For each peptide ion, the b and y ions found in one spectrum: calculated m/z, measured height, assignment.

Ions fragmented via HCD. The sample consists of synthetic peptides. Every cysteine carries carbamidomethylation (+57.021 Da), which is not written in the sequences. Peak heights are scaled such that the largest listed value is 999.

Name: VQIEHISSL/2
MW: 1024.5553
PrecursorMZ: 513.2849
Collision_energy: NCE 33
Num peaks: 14
110.071 230 Imm-H
132.102 410 y1
219.134 460 y2
228.134 999 b2
306.166 70 y3
341.218 60 b3
556.309 400 y5
607.320 370 b5
685.352 260 y6
720.404 190 b6
798.436 769 y7
807.436 150 b7
894.468 100 b8
926.494 170 y8

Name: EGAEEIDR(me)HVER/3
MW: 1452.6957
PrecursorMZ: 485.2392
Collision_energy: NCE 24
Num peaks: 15
175.119 60 y1
187.071 70 b2
258.108 30 b3
270.648 30 y4^2
304.162 50 y2
355.706 270 y5^2
403.230 80 y3
413.220 370 y6^2
469.762 779 y7^2
534.283 999 y8^2
540.289 30 y4
598.805 679 y9^2
634.323 430 y10^2
640.299 50 b11^2
662.834 410 y11^2

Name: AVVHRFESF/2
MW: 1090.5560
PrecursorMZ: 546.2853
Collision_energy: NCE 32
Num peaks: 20
166.086 300 y1
171.113 779 b2
253.118 270 y2
270.181 50 b3
282.174 40 b5^2
355.708 30 b6^2
407.240 50 b4
411.698 919 y6^2
420.230 290 b7^2
461.233 819 y7^2
463.746 170 b8^2
510.767 140 y8^2
563.341 90 b5
685.330 430 y5
710.410 30 b6
822.389 999 y6
839.452 110 b7
921.458 869 y7
926.484 30 b8
1020.526 30 y8

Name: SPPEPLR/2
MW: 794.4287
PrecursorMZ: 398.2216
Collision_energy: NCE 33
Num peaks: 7
175.119 90 y1
185.092 140 b2
306.179 90 y5^2
354.706 180 y6^2
385.256 310 y3
514.298 60 y4
611.351 999 y5

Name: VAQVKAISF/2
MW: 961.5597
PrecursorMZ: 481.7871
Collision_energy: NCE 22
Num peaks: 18
166.086 569 y1
171.113 629 b2
253.118 929 y2
299.171 410 b3
366.202 30 y3
396.734 749 y7^2
398.240 140 b4
399.248 90 b8^2
432.253 240 y8^2
437.239 30 y4
526.335 30 b5
565.334 360 y5
597.372 130 b6
664.403 689 y6
710.456 759 b7
792.461 999 y7
797.488 589 b8
863.499 390 y8

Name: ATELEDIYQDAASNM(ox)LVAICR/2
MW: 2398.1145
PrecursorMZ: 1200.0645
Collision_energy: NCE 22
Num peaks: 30
175.119 85 y1
302.135 42 b3
335.150 617 y2
415.219 64 b4
448.234 383 y3
519.271 999 y4
544.261 85 b5
618.339 191 y5
659.288 191 b6
731.423 128 y6
772.372 340 b7
878.459 106 y7
935.436 213 b8
992.502 213 y8
1063.494 128 b9
1079.534 510 y9
1150.571 340 y10
1178.521 149 b10
1221.608 213 y11
1249.558 149 b11
1320.595 213 b12
1336.635 340 y12
1407.627 42 b13
1464.693 319 y13
1627.757 489 y14
1740.841 42 y15
1781.790 64 b16
1855.868 64 y16
1880.858 234 b17
1951.895 64 b18

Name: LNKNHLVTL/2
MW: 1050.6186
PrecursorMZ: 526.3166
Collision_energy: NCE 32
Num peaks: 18
132.102 280 y1
228.134 150 b2
233.150 999 y2
304.169 120 b5^2
332.218 50 y3
360.711 410 b6^2
410.245 210 b7^2
460.769 190 b8^2
469.775 160 y8^2
470.272 90 b4
582.361 40 y5
607.331 410 b5
696.404 30 y6
720.415 360 b6
819.484 460 b7
824.499 160 y7
920.531 30 b8
938.542 180 y8